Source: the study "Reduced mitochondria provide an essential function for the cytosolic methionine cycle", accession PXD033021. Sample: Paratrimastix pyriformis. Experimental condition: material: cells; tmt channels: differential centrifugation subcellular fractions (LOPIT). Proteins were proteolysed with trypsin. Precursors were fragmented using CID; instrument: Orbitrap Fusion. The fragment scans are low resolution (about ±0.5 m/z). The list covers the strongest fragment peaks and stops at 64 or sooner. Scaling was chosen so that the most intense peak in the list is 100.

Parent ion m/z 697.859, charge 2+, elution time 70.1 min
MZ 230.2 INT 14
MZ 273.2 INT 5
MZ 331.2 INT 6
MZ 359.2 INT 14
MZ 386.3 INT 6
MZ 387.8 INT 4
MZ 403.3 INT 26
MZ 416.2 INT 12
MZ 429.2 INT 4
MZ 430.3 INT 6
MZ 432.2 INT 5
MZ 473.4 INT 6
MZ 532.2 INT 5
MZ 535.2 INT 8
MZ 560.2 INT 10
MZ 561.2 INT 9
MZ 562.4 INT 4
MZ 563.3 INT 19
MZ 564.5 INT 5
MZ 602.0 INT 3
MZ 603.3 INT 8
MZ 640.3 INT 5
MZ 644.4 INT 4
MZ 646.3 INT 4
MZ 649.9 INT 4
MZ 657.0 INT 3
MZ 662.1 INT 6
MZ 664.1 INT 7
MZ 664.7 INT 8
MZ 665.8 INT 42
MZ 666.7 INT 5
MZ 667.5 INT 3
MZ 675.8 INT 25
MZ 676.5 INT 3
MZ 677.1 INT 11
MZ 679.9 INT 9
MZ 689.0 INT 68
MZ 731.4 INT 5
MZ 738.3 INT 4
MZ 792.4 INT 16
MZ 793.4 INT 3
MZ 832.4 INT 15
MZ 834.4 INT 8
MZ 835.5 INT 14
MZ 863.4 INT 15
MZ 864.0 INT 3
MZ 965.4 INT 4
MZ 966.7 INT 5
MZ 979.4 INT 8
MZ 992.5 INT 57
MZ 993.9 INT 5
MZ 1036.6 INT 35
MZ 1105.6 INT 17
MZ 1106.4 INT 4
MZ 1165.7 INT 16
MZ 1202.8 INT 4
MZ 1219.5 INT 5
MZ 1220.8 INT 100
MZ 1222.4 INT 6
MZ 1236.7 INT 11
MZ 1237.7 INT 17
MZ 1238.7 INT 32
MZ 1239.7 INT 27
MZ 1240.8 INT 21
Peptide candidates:
* [TMT6plex]-EGFTQAEIDR (confidence 99%)
Chemical formula: C57[13C]4H96N15[15N]O21 | Theoretical neutral mass: 1393.7040 Da | Matched intensity: 56% | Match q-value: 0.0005 | Protein: Xanthine and CO dehydrogenases maturation factor (PAPYR_7998, A0ABQ8UF04) | Location: 497-506 | Residues the ladder does not order: none
What each peak is: 403.3 [y3+], 532.2 [y4+], 603.3 [y5+], 731.4 [y6+], 832.4 [y7+], 979.4 [y8+], 1036.6 [y9+], 359.2 [b1+], 416.2 [b2+], 563.3 [b3+], 792.4 [b5+], 863.4 [b6+], 992.5 [b7+], 1105.6 [b8+], 1220.8 [b9+], 273.2 [y2-NH3+], 386.3 [y3-NH3+], 646.3 [b4-H2O+], 331.2 [a1+], 535.2 [a3+], 835.5 [a6+], 689.0 [precursor-H2O++], 564.5 [b3+ isotope], 793.4 [b5+ isotope], 1106.4 [b8+ isotope]